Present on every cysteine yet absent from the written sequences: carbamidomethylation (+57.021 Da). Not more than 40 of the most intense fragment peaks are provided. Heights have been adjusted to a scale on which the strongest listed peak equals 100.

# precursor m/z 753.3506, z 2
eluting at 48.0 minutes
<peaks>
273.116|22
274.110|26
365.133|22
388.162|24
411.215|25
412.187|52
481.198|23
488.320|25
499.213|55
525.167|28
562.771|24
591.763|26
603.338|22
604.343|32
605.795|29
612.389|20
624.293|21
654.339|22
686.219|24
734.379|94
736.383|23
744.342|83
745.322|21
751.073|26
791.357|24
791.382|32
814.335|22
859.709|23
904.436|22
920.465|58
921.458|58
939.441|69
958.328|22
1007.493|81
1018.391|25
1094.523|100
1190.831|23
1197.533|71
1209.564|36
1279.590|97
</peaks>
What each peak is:
273.116 → internal-ANS
412.187 → b4
481.198 → b5-H2O
488.320 → y4
499.213 → b5
603.338 → y5
734.379 → y6
744.342 → precursor-H2O++
920.465 → y7
1007.493 → y8
1018.391 → b9
1094.523 → y9
1279.590 → y11
Match: PEANSSWMDTVIR (confidence 99%)
Mods: none; Calculated mass: 1504.6980 Da; Explained intensity: 48%; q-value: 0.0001; Observed mass: 1504.687 Da; Cleavage: one end was not made by the enzyme; Order not fixed by the main ion series: P1-E2, A3-N4, T10-R13

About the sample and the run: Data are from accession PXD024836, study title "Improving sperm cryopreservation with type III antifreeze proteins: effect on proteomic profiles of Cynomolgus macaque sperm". Sample conditions: organism: Macaca fascicularis; material: sperm. Proteolysis was carried out with trypsin. Mass spectrometer used: timsTOF Pro.